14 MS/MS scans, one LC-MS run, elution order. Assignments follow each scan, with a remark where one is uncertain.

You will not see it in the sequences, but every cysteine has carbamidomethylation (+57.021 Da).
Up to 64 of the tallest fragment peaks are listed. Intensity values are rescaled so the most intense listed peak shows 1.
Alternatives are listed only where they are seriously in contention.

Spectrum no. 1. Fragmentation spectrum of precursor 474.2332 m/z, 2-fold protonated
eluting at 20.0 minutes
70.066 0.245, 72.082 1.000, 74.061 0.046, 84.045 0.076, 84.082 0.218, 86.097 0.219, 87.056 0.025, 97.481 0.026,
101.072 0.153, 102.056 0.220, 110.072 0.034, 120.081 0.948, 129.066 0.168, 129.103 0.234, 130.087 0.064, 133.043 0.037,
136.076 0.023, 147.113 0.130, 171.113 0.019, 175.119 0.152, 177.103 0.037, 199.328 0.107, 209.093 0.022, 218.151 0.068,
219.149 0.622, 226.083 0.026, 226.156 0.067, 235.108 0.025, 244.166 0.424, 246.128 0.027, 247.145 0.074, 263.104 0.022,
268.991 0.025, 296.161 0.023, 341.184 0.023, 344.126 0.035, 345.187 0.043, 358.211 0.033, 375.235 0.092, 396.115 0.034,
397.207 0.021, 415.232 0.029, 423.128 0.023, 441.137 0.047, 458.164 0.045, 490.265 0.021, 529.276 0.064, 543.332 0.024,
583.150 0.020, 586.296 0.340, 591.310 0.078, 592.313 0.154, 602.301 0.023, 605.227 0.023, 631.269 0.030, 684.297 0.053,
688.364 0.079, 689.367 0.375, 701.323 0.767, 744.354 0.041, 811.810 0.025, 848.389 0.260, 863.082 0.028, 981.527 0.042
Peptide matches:
1. VFDGNGNPK 99%
Modifications: none
Chemical formula: C41H62N12O14
Matched intensity: 67%
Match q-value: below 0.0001
Stretches of unproven order: none
Peak labels: 70.066 [Imm-P] | 72.082 [Imm-V] | 84.082 [Imm-K-NH3] | 87.056 [Imm-N] | 120.081 [Imm-F] | 129.103 [y1-H2O] | 130.087 [y1-NH3] | 147.113 [y1] | 219.149 [a2] | 226.156 [y2-H2O] | 235.108 [FD-CO internal] | 244.166 [y2] | 247.145 [b2] | 263.104 [FD internal] | 341.184 [y3-NH3] | 358.211 [y3] | 415.232 [y4] | 529.276 [y5] | 586.296 [y6] | 684.297 [y7-NH3] | 701.323 [y7] | 848.389 [y8]
Apparently also in the isolation window: GAEPTDTVR [z=2] - 129.066 [b2] | 175.119 [y1] | 375.235 [y3] | 490.265 [y4] | 591.310 [y5] | 688.364 [y6]

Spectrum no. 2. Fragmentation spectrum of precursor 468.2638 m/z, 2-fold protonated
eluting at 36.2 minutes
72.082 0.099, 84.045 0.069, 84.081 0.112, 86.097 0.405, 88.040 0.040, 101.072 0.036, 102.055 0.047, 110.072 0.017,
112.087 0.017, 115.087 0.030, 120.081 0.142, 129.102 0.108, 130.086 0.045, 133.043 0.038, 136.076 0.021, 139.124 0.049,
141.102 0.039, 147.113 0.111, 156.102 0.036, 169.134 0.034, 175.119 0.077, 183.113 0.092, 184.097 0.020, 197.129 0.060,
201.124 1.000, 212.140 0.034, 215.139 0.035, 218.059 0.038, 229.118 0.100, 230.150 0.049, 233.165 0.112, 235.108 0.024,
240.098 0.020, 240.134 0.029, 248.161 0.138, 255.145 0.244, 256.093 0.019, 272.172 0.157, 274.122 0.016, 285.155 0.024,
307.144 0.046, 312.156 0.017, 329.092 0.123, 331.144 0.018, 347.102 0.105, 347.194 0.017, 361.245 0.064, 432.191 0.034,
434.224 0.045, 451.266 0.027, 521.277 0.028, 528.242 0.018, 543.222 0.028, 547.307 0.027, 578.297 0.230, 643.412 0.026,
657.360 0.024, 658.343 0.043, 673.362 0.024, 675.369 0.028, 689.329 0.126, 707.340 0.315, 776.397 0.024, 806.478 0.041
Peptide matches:
1. FIQISAEK 99%
Modifications: none
Chemical formula: C43H70N10O13
Matched intensity: 26%
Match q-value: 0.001
Stretches of unproven order: F1-I2, A6-E7
Peak labels: 84.045 [Imm-E-H2O] | 84.081 [Imm-K-NH3] | 86.097 [Imm-L/I] | 101.072 [Imm-Q] | 102.055 [Imm-E] | 120.081 [Imm-F] | 129.102 [y1-H2O] | 130.086 [y1-NH3] | 147.113 [y1] | 233.165 [a2] | 347.194 [y3] | 434.224 [y4] | 547.307 [y5] | 657.360 [y6-H2O] | 658.343 [y6-NH3] | 675.369 [y6]

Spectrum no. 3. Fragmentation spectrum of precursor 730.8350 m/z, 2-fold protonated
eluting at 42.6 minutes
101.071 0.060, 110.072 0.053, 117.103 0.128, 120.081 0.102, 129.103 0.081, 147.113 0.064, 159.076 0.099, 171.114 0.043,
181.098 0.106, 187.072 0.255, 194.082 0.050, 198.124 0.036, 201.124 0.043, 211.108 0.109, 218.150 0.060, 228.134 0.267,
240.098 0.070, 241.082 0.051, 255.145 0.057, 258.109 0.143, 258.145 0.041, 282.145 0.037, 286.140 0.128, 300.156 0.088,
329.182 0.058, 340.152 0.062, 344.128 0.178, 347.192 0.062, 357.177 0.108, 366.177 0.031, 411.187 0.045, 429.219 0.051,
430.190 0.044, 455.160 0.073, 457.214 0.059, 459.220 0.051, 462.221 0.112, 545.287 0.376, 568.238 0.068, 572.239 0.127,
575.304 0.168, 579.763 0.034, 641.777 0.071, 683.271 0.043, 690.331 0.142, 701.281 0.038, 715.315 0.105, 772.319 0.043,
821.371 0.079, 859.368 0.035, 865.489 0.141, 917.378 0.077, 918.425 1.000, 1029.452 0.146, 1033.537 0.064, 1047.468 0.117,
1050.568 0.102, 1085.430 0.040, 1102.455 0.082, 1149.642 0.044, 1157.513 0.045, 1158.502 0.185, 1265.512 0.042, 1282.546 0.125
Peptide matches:
1. DAVQEPMDIDEAK 99%
Modifications: none
Chemical formula: C60H97N15O25S
Matched intensity: 61%
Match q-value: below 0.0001
Stretches of unproven order: D1-A2
Peak labels: 101.071 [Imm-Q] | 129.103 [y1-H2O] | 147.113 [y1] | 159.076 [a2] | 171.114 [AV internal] | 187.072 [b2] | 201.124 [y2-NH3] | 218.150 [y2] | 228.134 [VQ internal] | 240.098 [QE-H2O internal] | 258.109 [QE internal] | 258.145 [a3] | 286.140 [b3] | 329.182 [y3-H2O] | 344.128 [PMD internal] | 347.192 [y3] | 357.177 [VQE internal] | 411.187 [y7(2+)] | 457.214 [PMDI internal] | 462.221 [y4] | 572.239 [PMDID internal] | 575.304 [y5] | 690.331 [y6] | 701.281 [PMDIDE internal] | 821.371 [y7] | 918.425 [y8] | 1029.452 [y9-H2O] | 1047.468 [y9] | 1157.513 [y10-H2O] | 1158.502 [y10-NH3]

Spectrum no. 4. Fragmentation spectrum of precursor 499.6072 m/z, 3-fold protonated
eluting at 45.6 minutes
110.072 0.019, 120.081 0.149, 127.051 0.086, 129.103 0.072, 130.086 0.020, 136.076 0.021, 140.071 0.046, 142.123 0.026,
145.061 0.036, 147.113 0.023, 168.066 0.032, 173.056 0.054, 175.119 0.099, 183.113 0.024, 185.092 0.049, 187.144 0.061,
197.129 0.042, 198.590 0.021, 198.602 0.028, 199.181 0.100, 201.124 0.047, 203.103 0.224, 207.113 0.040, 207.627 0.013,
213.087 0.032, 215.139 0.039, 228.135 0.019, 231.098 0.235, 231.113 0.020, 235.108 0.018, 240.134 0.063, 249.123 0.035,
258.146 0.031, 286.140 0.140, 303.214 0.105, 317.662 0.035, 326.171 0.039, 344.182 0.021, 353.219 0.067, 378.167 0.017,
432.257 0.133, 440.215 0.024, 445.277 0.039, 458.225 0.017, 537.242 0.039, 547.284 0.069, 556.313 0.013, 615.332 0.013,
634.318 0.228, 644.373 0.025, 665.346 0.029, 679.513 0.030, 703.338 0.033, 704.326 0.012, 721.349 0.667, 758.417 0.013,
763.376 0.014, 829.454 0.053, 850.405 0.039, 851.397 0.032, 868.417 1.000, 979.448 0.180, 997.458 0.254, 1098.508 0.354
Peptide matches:
1. ETLNPLANAQAQVK 90%
Modifications: none
Chemical formula: C64H109N19O22
Matched intensity: 15%
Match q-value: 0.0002
Stretches of unproven order: E1-T2, P5-L6, A9-Q10, A11-V13
Peak labels: 129.103 [y1-H2O] | 130.086 [y1-NH3] | 147.113 [y1] | 203.103 [a2] | 213.087 [b2-H2O] | 231.098 [b2] | 326.171 [b3-H2O] | 344.182 [b3] | 440.215 [b4-H2O] | 445.277 [y4] | 458.225 [b4] | 556.313 [y5-NH3] | 644.373 [y6] | 758.417 [y7] | 829.454 [y8]
Apparently also in the isolation window: GDLITEFSSDEKR [z=3] - 173.056 [b2] | 175.119 [y1] | 286.140 [b3] | 303.214 [y2] | 432.257 [y3] | 547.284 [y4] | 634.318 [y5] | 721.349 [y6] | 868.417 [y7] | 997.458 [y8] | 1098.508 [y9]

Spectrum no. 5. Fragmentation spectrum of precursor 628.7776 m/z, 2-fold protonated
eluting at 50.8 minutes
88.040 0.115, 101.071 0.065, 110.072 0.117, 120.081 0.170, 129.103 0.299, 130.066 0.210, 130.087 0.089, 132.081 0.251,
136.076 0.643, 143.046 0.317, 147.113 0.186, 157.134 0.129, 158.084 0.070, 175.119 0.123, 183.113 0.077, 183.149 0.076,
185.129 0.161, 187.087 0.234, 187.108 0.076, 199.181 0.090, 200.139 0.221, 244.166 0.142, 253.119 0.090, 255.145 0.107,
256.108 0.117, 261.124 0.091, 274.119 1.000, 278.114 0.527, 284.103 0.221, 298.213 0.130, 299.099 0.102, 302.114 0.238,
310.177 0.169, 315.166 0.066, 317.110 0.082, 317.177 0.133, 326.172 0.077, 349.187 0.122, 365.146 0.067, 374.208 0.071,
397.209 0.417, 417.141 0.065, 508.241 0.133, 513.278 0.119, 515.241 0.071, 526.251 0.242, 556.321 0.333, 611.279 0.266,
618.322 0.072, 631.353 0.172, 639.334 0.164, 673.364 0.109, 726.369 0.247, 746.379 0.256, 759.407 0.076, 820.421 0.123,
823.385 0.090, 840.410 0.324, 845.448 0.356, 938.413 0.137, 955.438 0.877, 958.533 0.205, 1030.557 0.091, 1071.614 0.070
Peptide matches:
1. DWDNSLESYK 99%
Modifications: none
Chemical formula: C55H77N13O21
Matched intensity: 48%
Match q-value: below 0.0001
Stretches of unproven order: D1-W2
Peak labels: 88.040 [a1] | 129.103 [y1-H2O] | 130.087 [y1-NH3] | 136.076 [Imm-Y] | 147.113 [y1] | 274.119 [a2] | 284.103 [b2-H2O] | 299.099 [DNS-H2O internal] | 302.114 [b2] | 310.177 [y2] | 315.166 [NSL internal] | 317.110 [DNS internal] | 397.209 [y3] | 417.141 [b3] | 508.241 [y4-H2O] | 526.251 [y4] | 639.334 [y5] | 726.369 [y6] | 823.385 [y7-NH3] | 840.410 [y7] | 938.413 [y8-NH3] | 955.438 [y8]

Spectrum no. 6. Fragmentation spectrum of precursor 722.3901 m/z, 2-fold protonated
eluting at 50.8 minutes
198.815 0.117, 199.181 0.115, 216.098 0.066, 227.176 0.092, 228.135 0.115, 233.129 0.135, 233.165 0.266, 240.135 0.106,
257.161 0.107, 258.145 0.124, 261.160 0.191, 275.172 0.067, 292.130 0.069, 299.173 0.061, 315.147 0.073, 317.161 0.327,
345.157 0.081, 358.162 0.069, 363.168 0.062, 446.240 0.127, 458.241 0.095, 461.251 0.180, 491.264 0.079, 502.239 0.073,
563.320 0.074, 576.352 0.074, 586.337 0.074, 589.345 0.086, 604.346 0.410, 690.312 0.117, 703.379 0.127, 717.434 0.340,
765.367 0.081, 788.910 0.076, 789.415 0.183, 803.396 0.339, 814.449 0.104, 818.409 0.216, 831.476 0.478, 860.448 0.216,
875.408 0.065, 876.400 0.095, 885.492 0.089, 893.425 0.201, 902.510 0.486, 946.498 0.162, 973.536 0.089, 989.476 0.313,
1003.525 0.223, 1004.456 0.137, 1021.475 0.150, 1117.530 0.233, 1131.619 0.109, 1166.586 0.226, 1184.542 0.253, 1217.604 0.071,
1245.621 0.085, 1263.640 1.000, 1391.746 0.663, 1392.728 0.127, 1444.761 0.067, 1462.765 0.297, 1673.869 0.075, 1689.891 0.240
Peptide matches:
1. ILEDLAAQGIADSK 90%
Modifications: none
Chemical formula: C62H106N16O23
Matched intensity: 7%
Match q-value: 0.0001
Stretches of unproven order: E3-D4, A7-K14
Peak labels: 199.181 [a2] | 227.176 [b2] | 789.415 [y8] | 860.448 [y9] | 973.536 [y10] | 1217.604 [y12]
Apparently also in the isolation window: KGGTFLLNAPYGKDEIWQK [z=3] - 275.172 [y2] | 461.251 [y3] | 491.264 [b5] | 604.346 [b6] | 703.379 [y5] | 717.434 [b7] | 818.409 [y6] | 831.476 [b8] | 902.510 [b9] | 946.498 [y7] | 1003.525 [y8] | 1166.586 [y9] | 1263.640 [y10] | 1462.765 [b14]

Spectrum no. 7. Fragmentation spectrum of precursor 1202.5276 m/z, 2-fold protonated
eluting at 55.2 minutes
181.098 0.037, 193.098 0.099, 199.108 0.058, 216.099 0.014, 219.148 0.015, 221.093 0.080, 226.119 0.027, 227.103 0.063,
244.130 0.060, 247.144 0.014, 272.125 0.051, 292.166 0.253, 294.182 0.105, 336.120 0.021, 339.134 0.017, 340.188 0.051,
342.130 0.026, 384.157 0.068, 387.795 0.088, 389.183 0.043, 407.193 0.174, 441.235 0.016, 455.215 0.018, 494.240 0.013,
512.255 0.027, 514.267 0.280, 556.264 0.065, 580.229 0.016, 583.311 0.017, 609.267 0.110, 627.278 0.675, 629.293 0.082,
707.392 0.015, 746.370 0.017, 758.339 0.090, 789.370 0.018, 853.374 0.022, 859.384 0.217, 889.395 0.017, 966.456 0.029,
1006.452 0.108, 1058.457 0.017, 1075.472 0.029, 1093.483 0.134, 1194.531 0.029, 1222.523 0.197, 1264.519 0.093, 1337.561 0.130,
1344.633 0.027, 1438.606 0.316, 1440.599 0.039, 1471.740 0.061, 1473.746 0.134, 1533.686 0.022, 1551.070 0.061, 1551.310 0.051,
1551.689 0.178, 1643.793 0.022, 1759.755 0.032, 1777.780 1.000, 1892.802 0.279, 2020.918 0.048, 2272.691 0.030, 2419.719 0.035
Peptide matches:
1. GYYKDPELTDESFTEDGYFK 99%
Modifications: none
Chemical formula: C110H150N22O39
Matched intensity: 84%
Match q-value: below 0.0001
Stretches of unproven order: G1-Y2, P6-E7, G17-Y18, F19-K20
Peak labels: 193.098 [a2] | 199.108 [PE-CO internal] | 221.093 [b2] | 227.103 [PE internal] | 244.130 [KD internal] | 292.166 [YK internal] | 294.182 [y2] | 336.120 [DGY internal] | 340.188 [PEL internal] | 342.130 [DPE internal] | 384.157 [b3] | 407.193 [YKD internal] | 441.235 [PELT internal] | 455.215 [DPEL internal] | 494.240 [b4-H2O] | 512.255 [b4] | 514.267 [y4] | 556.264 [PELTD internal] | 609.267 [b5-H2O] | 627.278 [b5] | 629.293 [y5] | 758.339 [y6] | 853.374 [b7] | 859.384 [y7] | 889.395 [y15(2+)] | 966.456 [b8] | 1006.452 [y8] | 1075.472 [y9-H2O] | 1093.483 [y9] | 1222.523 [y10] | 1337.561 [y11] | 1438.606 [y12] | 1533.686 [y13-H2O] | 1551.689 [y13] | 1759.755 [y15-H2O] | 1777.780 [y15] | 1892.802 [y16] | 2020.918 [y17]

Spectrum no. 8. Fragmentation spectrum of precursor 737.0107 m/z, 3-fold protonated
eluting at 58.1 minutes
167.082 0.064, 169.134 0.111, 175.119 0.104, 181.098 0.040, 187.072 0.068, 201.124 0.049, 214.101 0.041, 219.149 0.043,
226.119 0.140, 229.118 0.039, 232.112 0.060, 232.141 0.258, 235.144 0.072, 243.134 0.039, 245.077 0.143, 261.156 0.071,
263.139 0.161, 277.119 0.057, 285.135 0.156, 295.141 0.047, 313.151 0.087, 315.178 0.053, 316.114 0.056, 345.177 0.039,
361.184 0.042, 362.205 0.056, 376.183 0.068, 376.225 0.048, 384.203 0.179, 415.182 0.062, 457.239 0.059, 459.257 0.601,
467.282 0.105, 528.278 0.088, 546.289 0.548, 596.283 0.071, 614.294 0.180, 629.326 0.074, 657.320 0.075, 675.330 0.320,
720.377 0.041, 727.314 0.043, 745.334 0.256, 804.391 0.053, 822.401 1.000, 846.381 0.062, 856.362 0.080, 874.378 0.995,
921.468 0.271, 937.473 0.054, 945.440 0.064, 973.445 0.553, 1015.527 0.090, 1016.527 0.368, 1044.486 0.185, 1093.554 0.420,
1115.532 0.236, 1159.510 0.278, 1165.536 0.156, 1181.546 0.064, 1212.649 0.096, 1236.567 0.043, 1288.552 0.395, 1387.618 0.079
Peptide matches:
1. TLSPMPQDHSAATFCGM[Oxidation]LTK 60%
2. other 40%
Peak labels: 973.445 [y8] | 1044.486 [y9] | 1115.532 [y10] | 1165.536 [b11] | 1236.567 [b12]

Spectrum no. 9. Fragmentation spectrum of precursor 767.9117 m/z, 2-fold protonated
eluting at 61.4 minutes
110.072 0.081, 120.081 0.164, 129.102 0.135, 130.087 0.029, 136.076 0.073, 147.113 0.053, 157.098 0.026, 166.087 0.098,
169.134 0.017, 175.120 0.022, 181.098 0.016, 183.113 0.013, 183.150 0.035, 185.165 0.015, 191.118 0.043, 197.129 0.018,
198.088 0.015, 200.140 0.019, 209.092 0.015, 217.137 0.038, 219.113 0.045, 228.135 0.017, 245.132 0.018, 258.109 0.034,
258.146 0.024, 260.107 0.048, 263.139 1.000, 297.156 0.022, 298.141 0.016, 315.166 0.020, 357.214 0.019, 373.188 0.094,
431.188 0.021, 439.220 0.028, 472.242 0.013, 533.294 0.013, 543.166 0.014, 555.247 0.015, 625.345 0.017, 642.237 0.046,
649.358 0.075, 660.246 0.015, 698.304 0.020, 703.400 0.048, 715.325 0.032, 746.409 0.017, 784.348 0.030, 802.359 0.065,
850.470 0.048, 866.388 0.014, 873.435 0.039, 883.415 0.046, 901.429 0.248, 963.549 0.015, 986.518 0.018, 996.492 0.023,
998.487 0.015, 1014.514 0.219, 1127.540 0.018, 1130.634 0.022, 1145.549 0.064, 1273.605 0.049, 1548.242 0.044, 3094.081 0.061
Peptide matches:
1. QSVQEIFGLSVAEK 90%
Modifications: none
Chemical formula: C68H111N17O23
Matched intensity: 17%
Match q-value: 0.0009
Stretches of unproven order: Q1-V3, Q4-E5, G8-L9, S10-E13
Peak labels: 120.081 [Imm-F] | 129.102 [y1-H2O] | 130.087 [y1-NH3] | 147.113 [y1] | 198.088 [b2-H2O] | 258.146 [y2-H2O] | 297.156 [b3-H2O] | 298.141 [b3-NH3] | 315.166 [b3] | 533.294 [y5] | 555.247 [b5-NH3] | 703.400 [y7] | 850.470 [y8] | 963.549 [y9]

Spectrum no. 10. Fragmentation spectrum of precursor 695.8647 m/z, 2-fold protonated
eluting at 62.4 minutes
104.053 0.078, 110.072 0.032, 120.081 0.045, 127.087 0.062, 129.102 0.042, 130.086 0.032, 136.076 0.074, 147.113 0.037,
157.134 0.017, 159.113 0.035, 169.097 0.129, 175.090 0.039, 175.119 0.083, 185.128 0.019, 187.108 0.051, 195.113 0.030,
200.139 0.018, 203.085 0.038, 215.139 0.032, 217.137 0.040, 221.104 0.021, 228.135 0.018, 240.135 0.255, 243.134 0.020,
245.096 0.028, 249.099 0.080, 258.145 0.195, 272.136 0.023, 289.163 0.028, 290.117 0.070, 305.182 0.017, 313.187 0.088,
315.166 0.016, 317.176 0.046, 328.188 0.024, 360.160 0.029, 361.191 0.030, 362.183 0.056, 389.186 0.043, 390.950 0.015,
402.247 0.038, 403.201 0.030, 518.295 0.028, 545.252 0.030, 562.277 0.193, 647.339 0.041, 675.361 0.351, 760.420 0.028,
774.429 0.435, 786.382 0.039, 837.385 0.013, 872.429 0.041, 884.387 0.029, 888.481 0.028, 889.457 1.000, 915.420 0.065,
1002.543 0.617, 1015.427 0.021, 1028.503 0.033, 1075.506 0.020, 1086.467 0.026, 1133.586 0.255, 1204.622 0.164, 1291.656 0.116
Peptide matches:
1. VSAMIDVLCLNR 99%
Modifications: only the fixed ones
Chemical formula: C58H103N17O18S2
Matched intensity: 79%
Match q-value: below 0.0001
Stretches of unproven order: none
Peak labels: 104.053 [Imm-M] | 159.113 [a2] | 169.097 [b2-H2O] | 175.090 [AM-CO internal] | 175.119 [y1] | 187.108 [b2] | 200.139 [LN-CO internal] | 203.085 [AM internal] | 228.135 [LN internal] | 240.135 [b3-H2O] | 258.145 [b3] | 272.136 [y2-NH3] | 289.163 [y2] | 290.117 [SAM internal] | 328.188 [IDV internal] | 360.160 [MID internal] | 361.191 [a4] | 389.186 [b4] | 402.247 [y3] | 403.201 [SAMI internal] | 545.252 [y4-NH3] | 562.277 [y4] | 675.361 [y5] | 774.429 [y6] | 872.429 [y7-NH3] | 889.457 [y7] | 1002.543 [y8] | 1133.586 [y9] | 1204.622 [y10] | 1291.656 [y11]
Apparently also in the isolation window: GIFAHNDEMALGAIEAAASAK [z=3] - 147.113 [y1] | 305.182 [y3] | 518.295 [y6] | 647.339 [y7] | 760.420 [y8] | 884.387 [b8] | 888.481 [y10] | 1015.427 [b9] | 1086.467 [b10]

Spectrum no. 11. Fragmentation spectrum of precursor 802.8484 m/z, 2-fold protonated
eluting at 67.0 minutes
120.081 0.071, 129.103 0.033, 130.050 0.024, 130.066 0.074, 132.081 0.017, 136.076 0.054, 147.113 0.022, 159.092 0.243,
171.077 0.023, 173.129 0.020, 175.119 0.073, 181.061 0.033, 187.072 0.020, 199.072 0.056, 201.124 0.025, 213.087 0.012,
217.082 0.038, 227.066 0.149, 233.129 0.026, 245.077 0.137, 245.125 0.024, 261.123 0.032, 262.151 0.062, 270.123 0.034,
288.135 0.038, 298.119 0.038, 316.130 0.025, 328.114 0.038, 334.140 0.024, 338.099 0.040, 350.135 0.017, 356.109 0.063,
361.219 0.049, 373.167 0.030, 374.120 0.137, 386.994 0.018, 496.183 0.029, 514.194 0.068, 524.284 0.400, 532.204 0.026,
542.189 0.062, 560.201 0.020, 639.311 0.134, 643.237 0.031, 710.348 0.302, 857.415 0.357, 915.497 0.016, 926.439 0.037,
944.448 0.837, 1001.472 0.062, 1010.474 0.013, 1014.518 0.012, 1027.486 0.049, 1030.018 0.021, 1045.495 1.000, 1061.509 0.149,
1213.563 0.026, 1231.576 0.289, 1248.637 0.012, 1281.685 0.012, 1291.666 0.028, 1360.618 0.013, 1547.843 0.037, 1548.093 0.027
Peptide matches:
1. EDEWTSFADYVSR 99%
Modifications: none
Chemical formula: C71H97N17O26
Matched intensity: 83%
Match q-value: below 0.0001
Stretches of unproven order: E1-D2
Peak labels: 120.081 [Imm-F] | 136.076 [Imm-Y] | 159.092 [Imm-W] | 175.119 [y1] | 187.072 [AD internal] | 217.082 [a2] | 227.066 [b2-H2O] | 245.077 [b2] | 245.125 [y2-NH3] | 262.151 [y2] | 270.123 [WT-H2O internal] | 288.135 [WT internal] | 298.119 [EW-H2O internal] | 316.130 [EW internal] | 334.140 [FAD internal] | 350.135 [ADY internal] | 356.109 [b3-H2O] | 361.219 [y3] | 374.120 [b3] | 524.284 [y4] | 532.204 [a4] | 542.189 [b4-H2O] | 560.201 [b4] | 639.311 [y5] | 643.237 [b5-H2O] | 710.348 [y6] | 857.415 [y7] | 926.439 [y8-H2O] | 944.448 [y8] | 1027.486 [y9-H2O] | 1045.495 [y9] | 1213.563 [y10-H2O] | 1231.576 [y10] | 1360.618 [y11]

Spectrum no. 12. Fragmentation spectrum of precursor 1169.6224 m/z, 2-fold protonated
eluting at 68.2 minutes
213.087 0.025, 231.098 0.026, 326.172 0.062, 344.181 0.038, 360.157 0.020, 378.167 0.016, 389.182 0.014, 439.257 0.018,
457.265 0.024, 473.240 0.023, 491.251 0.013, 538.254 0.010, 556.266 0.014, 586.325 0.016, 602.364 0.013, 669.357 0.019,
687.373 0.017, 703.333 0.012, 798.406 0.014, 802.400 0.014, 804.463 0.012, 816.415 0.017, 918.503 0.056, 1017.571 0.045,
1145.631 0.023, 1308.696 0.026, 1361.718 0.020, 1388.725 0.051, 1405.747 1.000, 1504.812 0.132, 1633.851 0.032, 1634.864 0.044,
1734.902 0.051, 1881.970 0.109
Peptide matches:
1. ETIIFTEVPYQVNTTNLVTR 99%
Modifications: none
Chemical formula: C105H168N26O34
Matched intensity: 94%
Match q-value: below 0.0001
Stretches of unproven order: E1-T2, N16-R20
Peak labels: 213.087 [b2-H2O] | 231.098 [b2] | 326.172 [b3-H2O] | 344.181 [b3] | 360.157 [FTE-H2O internal] | 378.167 [FTE internal] | 389.182 [PYQ internal] | 439.257 [b4-H2O] | 457.265 [b4] | 491.251 [IFTE internal] | 586.325 [b5-H2O] | 602.364 [y5] | 687.373 [b6-H2O] | 804.463 [y7] | 816.415 [b7-H2O] | 918.503 [y8] | 1017.571 [y9] | 1145.631 [y10] | 1308.696 [y11] | 1388.725 [y12-NH3] | 1405.747 [y12] | 1504.812 [y13] | 1633.851 [y14] | 1634.864 [y14 M+1] | 1734.902 [y15] | 1881.970 [y16]

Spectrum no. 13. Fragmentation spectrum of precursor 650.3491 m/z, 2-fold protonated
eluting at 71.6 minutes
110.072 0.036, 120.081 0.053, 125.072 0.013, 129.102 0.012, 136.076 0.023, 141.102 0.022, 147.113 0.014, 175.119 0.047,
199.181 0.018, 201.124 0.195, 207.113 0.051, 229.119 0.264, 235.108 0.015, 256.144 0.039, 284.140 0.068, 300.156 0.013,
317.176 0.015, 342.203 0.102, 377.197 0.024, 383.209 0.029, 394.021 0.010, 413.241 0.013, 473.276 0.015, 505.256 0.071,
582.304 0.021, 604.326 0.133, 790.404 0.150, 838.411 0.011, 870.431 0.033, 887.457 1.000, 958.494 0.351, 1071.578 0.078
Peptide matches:
1. DLIAPWVQAMR 99%
Modifications: none
Chemical formula: C59H94N16O15S
Matched intensity: 89%
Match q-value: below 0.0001
Stretches of unproven order: D1-L2, A9-M10
Peak labels: 175.119 [y1] | 201.124 [a2] | 229.119 [b2] | 256.144 [PW-CO internal] | 284.140 [PW internal] | 342.203 [b3] | 377.197 [y3] | 383.209 [PWV internal] | 413.241 [b4] | 505.256 [y4] | 582.304 [PWVQA internal] | 604.326 [y5] | 790.404 [y6] | 870.431 [y7-NH3] | 887.457 [y7] | 958.494 [y8] | 1071.578 [y9]

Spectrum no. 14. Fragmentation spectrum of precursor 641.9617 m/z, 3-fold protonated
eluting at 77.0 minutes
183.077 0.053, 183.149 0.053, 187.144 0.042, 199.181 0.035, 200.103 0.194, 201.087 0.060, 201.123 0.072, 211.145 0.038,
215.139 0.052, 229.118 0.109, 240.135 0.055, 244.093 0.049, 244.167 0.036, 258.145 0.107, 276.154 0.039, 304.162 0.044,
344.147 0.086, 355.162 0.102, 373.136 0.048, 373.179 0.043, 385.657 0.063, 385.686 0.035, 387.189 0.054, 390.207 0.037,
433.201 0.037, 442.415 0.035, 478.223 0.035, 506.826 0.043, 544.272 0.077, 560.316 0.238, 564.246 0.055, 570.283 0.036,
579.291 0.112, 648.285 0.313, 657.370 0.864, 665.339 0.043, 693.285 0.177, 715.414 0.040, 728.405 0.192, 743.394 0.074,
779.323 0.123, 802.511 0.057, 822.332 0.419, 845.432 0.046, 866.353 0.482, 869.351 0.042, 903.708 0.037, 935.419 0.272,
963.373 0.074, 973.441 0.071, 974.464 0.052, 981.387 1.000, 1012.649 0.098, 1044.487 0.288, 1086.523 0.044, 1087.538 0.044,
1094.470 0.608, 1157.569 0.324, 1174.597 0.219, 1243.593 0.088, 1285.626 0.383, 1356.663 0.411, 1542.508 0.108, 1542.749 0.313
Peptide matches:
1. AQMETIDSLLEEMEER 90%
Modifications: none
Chemical formula: C78H130N20O32S2
Matched intensity: 13%
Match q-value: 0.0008
Stretches of unproven order: A1-Q2, M3-L9, E15-R16
Peak labels: 183.077 [b2-NH3] | 200.103 [b2] | 304.162 [y2] | 433.201 [y3] | 564.246 [y4] | 693.285 [y5] | 822.332 [y6] | 935.419 [y7]

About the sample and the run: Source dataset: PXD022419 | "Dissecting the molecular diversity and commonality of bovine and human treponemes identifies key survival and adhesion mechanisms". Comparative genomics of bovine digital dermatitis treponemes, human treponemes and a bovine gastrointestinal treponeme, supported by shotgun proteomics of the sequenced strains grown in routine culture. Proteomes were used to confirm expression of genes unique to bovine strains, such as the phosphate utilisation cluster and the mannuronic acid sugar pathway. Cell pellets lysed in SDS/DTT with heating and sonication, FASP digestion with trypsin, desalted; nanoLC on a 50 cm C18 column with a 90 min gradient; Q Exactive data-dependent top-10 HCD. Sample conditions: organism: Treponema phagedenis; material: cell pellet. Protease used: trypsin. The peptides were measured on Q Exactive.